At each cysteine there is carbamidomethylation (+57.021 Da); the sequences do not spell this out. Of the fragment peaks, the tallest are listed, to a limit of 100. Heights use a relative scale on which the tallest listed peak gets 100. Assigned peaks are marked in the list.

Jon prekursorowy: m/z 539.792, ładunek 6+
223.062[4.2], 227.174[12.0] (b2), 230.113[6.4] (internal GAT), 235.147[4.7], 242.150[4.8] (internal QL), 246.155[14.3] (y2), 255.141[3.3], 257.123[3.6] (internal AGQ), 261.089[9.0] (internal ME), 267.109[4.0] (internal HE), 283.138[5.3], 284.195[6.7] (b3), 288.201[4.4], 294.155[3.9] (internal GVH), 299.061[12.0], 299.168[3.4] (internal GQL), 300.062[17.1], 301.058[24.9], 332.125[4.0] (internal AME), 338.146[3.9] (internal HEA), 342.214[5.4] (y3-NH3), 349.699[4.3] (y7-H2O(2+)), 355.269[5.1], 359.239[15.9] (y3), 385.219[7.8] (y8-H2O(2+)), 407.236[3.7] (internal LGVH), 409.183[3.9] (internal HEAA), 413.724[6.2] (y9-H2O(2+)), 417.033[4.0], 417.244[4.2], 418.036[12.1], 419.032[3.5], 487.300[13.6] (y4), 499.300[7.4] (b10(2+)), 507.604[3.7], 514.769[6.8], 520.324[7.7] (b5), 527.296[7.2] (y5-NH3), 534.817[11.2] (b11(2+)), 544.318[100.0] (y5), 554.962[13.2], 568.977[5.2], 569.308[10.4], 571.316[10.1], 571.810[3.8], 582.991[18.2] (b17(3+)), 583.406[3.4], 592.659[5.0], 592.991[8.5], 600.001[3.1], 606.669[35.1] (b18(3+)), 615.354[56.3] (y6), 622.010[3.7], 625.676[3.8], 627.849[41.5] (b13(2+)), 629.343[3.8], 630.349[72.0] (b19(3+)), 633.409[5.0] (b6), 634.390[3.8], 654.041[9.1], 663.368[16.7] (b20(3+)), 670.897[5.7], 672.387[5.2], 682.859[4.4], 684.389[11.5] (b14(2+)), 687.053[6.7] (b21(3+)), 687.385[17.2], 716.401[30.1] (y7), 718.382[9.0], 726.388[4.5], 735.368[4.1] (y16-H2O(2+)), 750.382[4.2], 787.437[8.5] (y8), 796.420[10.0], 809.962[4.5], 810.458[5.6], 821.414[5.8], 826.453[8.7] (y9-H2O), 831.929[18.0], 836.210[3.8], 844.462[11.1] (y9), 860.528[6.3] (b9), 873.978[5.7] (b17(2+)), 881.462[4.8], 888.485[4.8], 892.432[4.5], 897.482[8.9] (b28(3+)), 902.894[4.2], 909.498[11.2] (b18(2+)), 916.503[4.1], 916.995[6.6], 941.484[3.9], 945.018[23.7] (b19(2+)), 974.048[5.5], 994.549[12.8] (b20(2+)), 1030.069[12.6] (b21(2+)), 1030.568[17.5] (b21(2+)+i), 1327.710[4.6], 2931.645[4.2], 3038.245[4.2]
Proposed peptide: ILGVHIVGAHAADLIHEAAVAMEAGATAGQLAR
Match confidence: confident, 99%
Calculated mass: 3232.7139 Da
Explained intensity: 66%
Source protein: Dihydrolipoyl dehydrogenase (lpd, A0A0K2GBB3)
Measured neutral mass: 3232.708 Da

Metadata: Origin (species): Nitrospira moscoviensis. Recorded for this sample: run type: fraction series; strain: M-1; genome: NZ_CP011801.1; material: cells; medium: NOB mineral salts medium with nitrite; setting: membrane bioreactor, steady state; extract: soluble protein fraction, high pH reversed-phase fractionated; fraction: high pH fraction 8. The proteins had been digested by trypsin. Run on Q Exactive.